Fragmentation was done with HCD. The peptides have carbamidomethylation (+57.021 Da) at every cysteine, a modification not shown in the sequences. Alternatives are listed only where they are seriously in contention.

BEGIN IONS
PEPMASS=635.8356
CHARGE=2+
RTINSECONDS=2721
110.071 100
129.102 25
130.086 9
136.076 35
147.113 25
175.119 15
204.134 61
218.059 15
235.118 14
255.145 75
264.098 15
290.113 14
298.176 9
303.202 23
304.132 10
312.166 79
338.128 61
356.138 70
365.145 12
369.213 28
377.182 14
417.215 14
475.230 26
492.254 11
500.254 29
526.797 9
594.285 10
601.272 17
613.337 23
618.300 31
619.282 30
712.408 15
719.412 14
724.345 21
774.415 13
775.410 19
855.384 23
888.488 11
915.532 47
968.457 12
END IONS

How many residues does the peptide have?
Its length is 12 residues.

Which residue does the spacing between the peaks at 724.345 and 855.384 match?
Observed difference: 131.039. Matching residue: methionine (M). Residue mass: 131.040.

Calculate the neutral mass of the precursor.
By the relation M = (m/z − 1.00728) × 2, M is 1269.657 Da.

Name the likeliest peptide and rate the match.
#1 SMHPVTAMLVGK	99%

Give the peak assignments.
imm. H = 110.071, y1-H2O = 129.102, y1-NH3 = 130.086, y1 = 147.113, y2 = 204.134, internal HP = 235.118, internal PVT = 298.176, y3 = 303.202, internal TAM = 304.132, b3-H2O = 338.128, b3 = 356.138, internal PVTA = 369.213, internal TAML = 417.215, internal PVTAM = 500.254, y10(2+) = 526.797, internal PVTAML = 613.337, y7 = 719.412, b7 = 724.345, b8 = 855.384, y9 = 915.532

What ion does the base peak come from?
The peak at m/z 110.071 is imm. H: the immonium ion of histidine.

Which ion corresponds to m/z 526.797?
The peak at m/z 526.797 is the ion y10(2+), which here means the last 10 residues (HPVTAMLVGK), charge 2+.

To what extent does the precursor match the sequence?
Expected m/z 635.8360; deviation -0.6 ppm.

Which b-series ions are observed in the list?
b3, b7 and b8.